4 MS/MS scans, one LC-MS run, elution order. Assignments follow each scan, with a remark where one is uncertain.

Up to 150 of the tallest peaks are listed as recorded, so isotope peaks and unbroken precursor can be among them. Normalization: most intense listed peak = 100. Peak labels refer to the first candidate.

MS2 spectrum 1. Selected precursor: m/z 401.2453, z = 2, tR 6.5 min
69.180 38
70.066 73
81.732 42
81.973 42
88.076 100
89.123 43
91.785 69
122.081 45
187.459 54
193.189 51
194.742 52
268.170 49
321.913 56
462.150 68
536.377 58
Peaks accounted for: 268.170 [b3], 70.066 [Imm-P]
Ranking:
* VPASKATK, 60%
Precursor neutral mass: 800.476 Da

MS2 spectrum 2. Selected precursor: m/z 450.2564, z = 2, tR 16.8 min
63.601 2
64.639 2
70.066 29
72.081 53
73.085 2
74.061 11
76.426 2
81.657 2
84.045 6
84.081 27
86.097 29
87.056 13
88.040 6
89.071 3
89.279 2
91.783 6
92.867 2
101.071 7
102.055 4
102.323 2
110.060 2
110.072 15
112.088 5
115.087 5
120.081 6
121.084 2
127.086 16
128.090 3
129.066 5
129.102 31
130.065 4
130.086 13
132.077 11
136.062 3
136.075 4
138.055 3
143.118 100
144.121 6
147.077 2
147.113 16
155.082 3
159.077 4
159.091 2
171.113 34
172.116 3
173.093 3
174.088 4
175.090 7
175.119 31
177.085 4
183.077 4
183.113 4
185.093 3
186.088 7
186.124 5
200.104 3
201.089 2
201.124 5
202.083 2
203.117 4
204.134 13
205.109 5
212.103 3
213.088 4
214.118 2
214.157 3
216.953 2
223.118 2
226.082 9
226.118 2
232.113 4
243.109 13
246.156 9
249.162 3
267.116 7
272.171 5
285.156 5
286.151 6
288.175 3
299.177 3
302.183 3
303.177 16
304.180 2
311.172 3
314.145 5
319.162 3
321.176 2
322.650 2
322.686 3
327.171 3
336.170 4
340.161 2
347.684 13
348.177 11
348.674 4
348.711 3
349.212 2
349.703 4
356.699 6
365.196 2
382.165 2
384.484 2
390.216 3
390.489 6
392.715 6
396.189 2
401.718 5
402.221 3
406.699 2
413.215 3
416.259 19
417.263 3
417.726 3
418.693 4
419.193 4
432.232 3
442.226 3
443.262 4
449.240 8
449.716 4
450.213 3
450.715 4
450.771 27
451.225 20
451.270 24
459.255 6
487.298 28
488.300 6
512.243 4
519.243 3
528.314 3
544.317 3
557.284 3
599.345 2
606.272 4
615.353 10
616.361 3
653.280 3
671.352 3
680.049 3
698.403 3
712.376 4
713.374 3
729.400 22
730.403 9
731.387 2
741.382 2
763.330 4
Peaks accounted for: 175.119 [y1], 303.177 [y2], 416.259 [y3], 487.298 [y4], 615.353 [y5], 729.400 [y6], 171.113 [b2], 285.156 [b3], 413.215 [b4], 286.151 [y2-NH3], 712.376 [y6-NH3], 396.189 [b4-NH3], 143.118 [a2], 186.124 [internal VN-CO], 200.104 [internal QA], 214.118 [internal VN], 243.109 [internal NQ], 314.145 [internal NQA], 72.081 [Imm-V], 84.045 [Imm-Q-NH3], 86.097 [Imm-L/I], 87.056 [Imm-N], 101.071 [Imm-Q], 112.088 [Imm-R-NH3], 73.085 [Imm-V 13C], 144.121 [a2 13C], 172.116 [b2 13C], 304.180 [y2 13C], 417.263 [y3 13C], 488.300 [y4 13C], 616.361 [y5 13C], 713.374 [y6-NH3 13C], 730.403 [y6 13C]
Ranking:
* AVNQAIQR, 99%
PTMs: none | Elemental formula: C37H66N14O12 | Theoretical neutral mass: 898.4985 Da | Error: -0.2 ppm | Backbone bonds with an ion: 6 of 7 | From protein: BBSome complex member BBS2 (Bbs2, Q9CWF6) | Protein positions: 674-681 | Precursor neutral mass: 898.498 Da | Order not shown by the fragments: A1-V2

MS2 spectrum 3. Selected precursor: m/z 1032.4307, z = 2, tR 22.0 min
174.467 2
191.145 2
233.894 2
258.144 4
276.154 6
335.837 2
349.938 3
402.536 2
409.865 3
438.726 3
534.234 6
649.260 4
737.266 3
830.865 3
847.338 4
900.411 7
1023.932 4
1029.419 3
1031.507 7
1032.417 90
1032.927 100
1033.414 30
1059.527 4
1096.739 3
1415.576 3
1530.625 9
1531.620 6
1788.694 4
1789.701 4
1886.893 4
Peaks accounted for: 276.154 [y2], 534.234 [y4], 649.260 [y5], 847.338 [y13²⁺], 900.411 [b7], 1415.576 [b11], 1530.625 [b12], 1788.694 [b14], 258.144 [y2-H2O], 1023.932 [prec-NH3²⁺], 1531.620 [b12 13C], 1789.701 [b14 13C]
Ranking:
* IQEEREDEQEEDEEEK, 90%
PTMs: none | Elemental formula: C81H126N22O41 | Theoretical neutral mass: 2062.8451 Da | Error: +0.9 ppm | Backbone bonds with an ion: 5 of 15 | From protein: Cyclic nucleotide-gated channel beta-1 (Cngb1, E1AZ71) | Protein positions: 377-392 | Precursor neutral mass: 2062.847 Da | Order not shown by the fragments: I1-E3, E4-D7, E8-E11, E15-K16

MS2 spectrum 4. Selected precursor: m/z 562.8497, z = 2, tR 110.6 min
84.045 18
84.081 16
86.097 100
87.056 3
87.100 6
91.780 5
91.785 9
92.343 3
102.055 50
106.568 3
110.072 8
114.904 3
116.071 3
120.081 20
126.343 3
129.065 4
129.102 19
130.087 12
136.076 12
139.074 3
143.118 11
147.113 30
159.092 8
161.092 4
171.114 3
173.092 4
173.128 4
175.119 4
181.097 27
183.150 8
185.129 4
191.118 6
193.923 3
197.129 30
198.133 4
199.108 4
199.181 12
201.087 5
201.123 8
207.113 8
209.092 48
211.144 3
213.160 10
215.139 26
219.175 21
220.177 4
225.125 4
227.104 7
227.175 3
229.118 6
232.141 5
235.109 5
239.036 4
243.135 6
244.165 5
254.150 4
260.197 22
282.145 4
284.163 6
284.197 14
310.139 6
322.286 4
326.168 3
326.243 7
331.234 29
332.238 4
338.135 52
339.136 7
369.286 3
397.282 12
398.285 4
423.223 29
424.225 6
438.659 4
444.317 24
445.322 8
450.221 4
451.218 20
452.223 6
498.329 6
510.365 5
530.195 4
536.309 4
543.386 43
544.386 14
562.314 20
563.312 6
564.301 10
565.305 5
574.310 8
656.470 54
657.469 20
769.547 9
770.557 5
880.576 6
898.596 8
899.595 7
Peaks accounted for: 147.113 [y1], 260.197 [y2], 331.234 [y3], 444.317 [y4], 543.386 [y5], 656.470 [y6], 769.547 [y7], 898.596 [y8], 498.329 [y9²⁺], 227.104 [b2], 129.102 [y1-H2O], 130.087 [y1-NH3], 209.092 [b2-H2O], 338.135 [b3-H2O], 451.218 [b4-H2O], 102.055 [a1], 199.108 [a2], 185.129 [internal LA], 199.181 [internal II-CO], 213.160 [internal IV], 215.139 [internal EI-CO], 225.125 [internal EI-H2O], 227.175 [internal II], 243.135 [internal EI], 284.197 [internal VLA], 326.243 [internal IIV], 397.282 [internal IVLA], 84.045 [Imm-E-H2O], 84.081 [Imm-K-NH3], 86.097 [Imm-L/I], 87.100 [Imm-L/I 13C], 332.238 [y3 13C], 339.136 [b3-H2O 13C], 398.285 [internal IVLA 13C], 445.322 [y4 13C], 452.223 [b4-H2O 13C], 544.386 [y5 13C], 657.469 [y6 13C], 770.557 [y7 13C], 899.595 [y8 13C]
Ranking:
* EPEIIVLALK, 99%
PTMs: none | Elemental formula: C53H93N11O15 | Theoretical neutral mass: 1123.6853 Da | Error: -0.4 ppm | Backbone bonds with an ion: 9 of 9 | From protein: Prominin-1 (Prom1, O54990) | Protein positions: 93-102 | Precursor neutral mass: 1123.685 Da | Order not shown by the fragments: none

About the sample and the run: Sample organism: Mus musculus. Retinal proteomes of inherited retinal degeneration mouse models were compared with age- and sex-matched wild-type mice to find shared disease pathways and possible drug targets in retinitis pigmentosa. This set holds the rd10 cohort reared in darkness to postnatal day 28, then moved to cyclic light and sampled at postnatal day 38, with 6 rd10 and 6 wild-type retinas analysed by data-dependent acquisition. Conditions of this sample: material: retina; genotype: wild type; health: healthy; time: postnatal day 38; setting: dark rearing to postnatal day 28, then cyclic light rearing for 9 days; sex: female. Proteins were digested with trypsin. Spectra were acquired by HCD fragmentation; the instrument was Q Exactive.